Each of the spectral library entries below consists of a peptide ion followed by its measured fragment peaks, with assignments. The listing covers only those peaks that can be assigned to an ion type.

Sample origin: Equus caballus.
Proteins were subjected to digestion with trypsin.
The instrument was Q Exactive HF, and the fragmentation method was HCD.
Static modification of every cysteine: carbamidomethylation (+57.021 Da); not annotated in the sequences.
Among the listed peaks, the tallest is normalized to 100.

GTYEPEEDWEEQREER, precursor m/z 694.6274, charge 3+
{159.076, 2} "b2"
{175.119, 10} "y1"
{227.103, 1} "internal EP"
{237.123, 2} "internal TY-28"
{265.118, 6} "internal TY"
{293.113, 8} "internal YE"
{304.127, 13} "b3-18"
{304.163, 3} "y2"
{322.141, 2} "b3"
{423.184, 2} "a4"
{433.173, 1} "b4-18"
{451.184, 2} "b4"
{471.171, 2} "internal PEED"
{581.267, 14} "y8^2+"
{638.780, 6} "y9^2+"
{703.304, 8} "y10^2+"
{767.824, 6} "y11^2+"
{768.322, 7} "y11^2+ isotope"
{807.353, 2} "y12-18^2+"
{807.839, 6} "y12-17^2+"
{816.350, 100} "y12^2+"
{871.868, 10} "y13-18^2+"
{880.877, 13} "y13^2+"
{962.404, 15} "y14^2+"
{1259.532, 2} "y9-17"
Confidence: 99%

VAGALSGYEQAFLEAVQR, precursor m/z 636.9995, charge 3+
{171.113, 17} "b2"
{175.120, 23} "y1"
{200.104, 6} "internal QA"
{201.123, 5} "internal LS"
{215.139, 5} "internal LE-28"
{228.131, 23} "b3"
{233.165, 15} "internal FL-28"
{240.099, 10} "internal EQ-18"
{243.134, 10} "internal LE"
{258.107, 7} "internal EQ"
{261.159, 5} "internal FL"
{286.151, 10} "y2-17"
{293.115, 5} "internal YE"
{299.172, 15} "b4"
{303.176, 18} "y2"
{308.125, 4} "internal SGY"
{313.188, 11} "internal AGAL"
{384.263, 10} "a5"
{402.246, 25} "y3"
{412.258, 9} "b5"
{473.283, 59} "y4"
{522.289, 10} "y9-18^2+"
{556.310, 7} "b7"
{584.311, 6} "y5-18"
{602.326, 100} "y5"
{715.409, 82} "y6"
{719.368, 8} "b8"
{749.358, 6} "y13^2+"
{848.412, 15} "b9"
{862.479, 69} "y7"
{933.513, 42} "y8"
{976.471, 9} "b10"
{1047.519, 22} "b11"
{1061.582, 13} "y9"
{1194.573, 7} "b12"
Confidence: 99%

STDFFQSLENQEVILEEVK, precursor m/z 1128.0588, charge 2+
{171.075, 6} "b2-18"
{228.168, 100} "y2-18"
{235.108, 10} "internal DF-28"
{246.181, 10} "y2"
{263.103, 10} "internal DF"
{276.134, 8} "internal FQ"
{286.102, 13} "b3-18"
{304.114, 32} "b3"
{357.214, 7} "y3-18"
{375.222, 8} "y3"
{451.183, 23} "b4"
{504.269, 18} "y4"
{570.252, 5} "a5"
{580.249, 5} "b5-18"
{598.246, 7} "b5"
{617.350, 34} "y5"
{712.417, 6} "y6-18"
{726.307, 7} "b6"
{730.433, 31} "y6"
{813.339, 6} "b7"
{829.503, 7} "y7"
{958.541, 13} "y8"
{1200.634, 28} "y10"
{1329.686, 30} "y11"
{1442.779, 16} "y12"
{1529.809, 41} "y13"
{1657.854, 17} "y14"
Confidence: 99%